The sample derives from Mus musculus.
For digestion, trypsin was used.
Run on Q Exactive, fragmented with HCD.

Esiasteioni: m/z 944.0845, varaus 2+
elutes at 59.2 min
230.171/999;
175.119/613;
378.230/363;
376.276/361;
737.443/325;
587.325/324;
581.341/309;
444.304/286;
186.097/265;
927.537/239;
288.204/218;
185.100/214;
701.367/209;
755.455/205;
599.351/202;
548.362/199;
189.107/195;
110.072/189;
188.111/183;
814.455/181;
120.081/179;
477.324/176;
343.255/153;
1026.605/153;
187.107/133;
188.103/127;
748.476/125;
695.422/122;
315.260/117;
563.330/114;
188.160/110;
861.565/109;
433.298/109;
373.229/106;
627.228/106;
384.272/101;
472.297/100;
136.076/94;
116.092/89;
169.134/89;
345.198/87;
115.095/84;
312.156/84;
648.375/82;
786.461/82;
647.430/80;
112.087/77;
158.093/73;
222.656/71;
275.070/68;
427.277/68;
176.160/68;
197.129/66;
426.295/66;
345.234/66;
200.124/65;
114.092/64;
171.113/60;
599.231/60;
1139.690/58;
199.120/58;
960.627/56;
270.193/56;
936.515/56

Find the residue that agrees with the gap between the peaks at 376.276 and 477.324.
They sit 101.048 apart, and that matches threonine (T) (residue mass 101.048).

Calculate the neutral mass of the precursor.
Using (m/z − 1.00728) × 2, the mass is 1886.154 Da.

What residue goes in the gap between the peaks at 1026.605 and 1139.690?
The two peaks differ by 113.085; this matches leucine or isoleucine (L/I), residue mass 113.084.

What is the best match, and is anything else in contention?
[TMT6plex]-LEDNLLVLTVATK[TMT6plex]
Confidence in the match: almost certain
Not ruled out: none found

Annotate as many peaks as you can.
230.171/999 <whole tag>;
175.119/613 <unknown>;
378.230/363 <unknown>;
376.276/361 <y1>;
737.443/325 <unknown>;
587.325/324 <b3>;
581.341/309 <unknown>;
444.304/286 <a2>;
186.097/265 <unknown>;
927.537/239 <b6>;
288.204/218 <unknown>;
185.100/214 <unknown>;
701.367/209 <b4>;
755.455/205 <unknown>;
599.351/202 <unknown>;
548.362/199 <y3>;
189.107/195 <unknown>;
110.072/189 <unknown>;
188.111/183 <unknown>;
814.455/181 <b5>;
120.081/179 <unknown>;
477.324/176 <y2>;
343.255/153 <b1>;
1026.605/153 <b7>;
187.107/133 <unknown>;
188.103/127 <unknown>;
748.476/125 <y5>;
695.422/122 <unknown>;
315.260/117 <a1>;
563.330/114 <unknown>;
188.160/110 <unknown>;
861.565/109 <y6>;
433.298/109 <unknown>;
373.229/106 <unknown>;
627.228/106 <unknown>;
384.272/101 <unknown>;
472.297/100 <b2>;
136.076/94 <unknown>;
116.092/89 <unknown>;
169.134/89 <unknown>;
345.198/87 <unknown>;
115.095/84 <unknown>;
312.156/84 <unknown>;
648.375/82 <unknown>;
786.461/82 <a5>;
647.430/80 <y4>;
112.087/77 <unknown>;
158.093/73 <unknown>;
222.656/71 <unknown>;
275.070/68 <unknown>;
427.277/68 <unknown>;
176.160/68 <unknown>;
197.129/66 <unknown>;
426.295/66 <unknown>;
345.234/66 <unknown>;
200.124/65 <unknown>;
114.092/64 <unknown>;
171.113/60 <unknown>;
599.231/60 <unknown>;
1139.690/58 <b8>;
199.120/58 <unknown>;
960.627/56 <y7>;
270.193/56 <unknown>;
936.515/56 <unknown>

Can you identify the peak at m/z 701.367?
m/z 701.367: b4, the first 4 residues (LEDN), charge 1+.

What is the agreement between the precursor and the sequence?
Taking 944.0820 as the calculated m/z, the error equals +2.7 ppm.

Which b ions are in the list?
b1, b2, b3, b4, b5, b6, b7 and b8.

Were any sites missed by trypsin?
Missed cleavages: none.